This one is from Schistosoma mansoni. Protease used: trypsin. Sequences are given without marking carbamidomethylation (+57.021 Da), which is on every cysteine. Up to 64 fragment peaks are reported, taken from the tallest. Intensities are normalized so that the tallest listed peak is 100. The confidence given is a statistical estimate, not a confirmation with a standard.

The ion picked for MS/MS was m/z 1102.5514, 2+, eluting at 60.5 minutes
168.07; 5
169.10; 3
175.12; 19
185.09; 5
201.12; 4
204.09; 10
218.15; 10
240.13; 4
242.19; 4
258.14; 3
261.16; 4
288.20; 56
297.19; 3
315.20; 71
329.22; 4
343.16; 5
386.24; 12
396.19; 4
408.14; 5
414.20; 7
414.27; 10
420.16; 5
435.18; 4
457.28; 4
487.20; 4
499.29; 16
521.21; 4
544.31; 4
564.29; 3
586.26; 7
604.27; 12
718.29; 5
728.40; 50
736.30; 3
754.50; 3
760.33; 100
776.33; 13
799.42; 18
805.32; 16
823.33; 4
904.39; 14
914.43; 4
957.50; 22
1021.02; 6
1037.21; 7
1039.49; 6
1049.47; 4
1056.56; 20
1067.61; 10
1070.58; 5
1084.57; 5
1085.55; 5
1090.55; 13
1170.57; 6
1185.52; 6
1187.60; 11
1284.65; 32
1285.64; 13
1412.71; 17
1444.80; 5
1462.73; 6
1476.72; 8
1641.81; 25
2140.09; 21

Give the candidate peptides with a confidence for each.
KLSSM(ox)PSACAVVSAAPSSAAPAK, very strong

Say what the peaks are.
201.12 = y2-NH3, 218.15 = y2, 240.13 = int(AAP), 242.19 = b2, 258.14 = int(VSA), 297.19 = y3-H2O, 315.20 = y3, 329.22 = b3, 343.16 = int(APSS), 386.24 = y4, 414.20 = int(PSSAA), 457.28 = y5, 487.20 = int(PSACA), 499.29 = b5-CH4SO, 544.31 = y6, 586.26 = int(PSACAV), 728.40 = y8, 799.42 = y9, 957.50 = y11, 1049.47 = b10, 1056.56 = y12, 1412.71 = b15-CH4SO, 1476.72 = b15, 1641.81 = y18

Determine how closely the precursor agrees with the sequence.
The error is -4.3 ppm, given a calculated m/z of 1102.5561.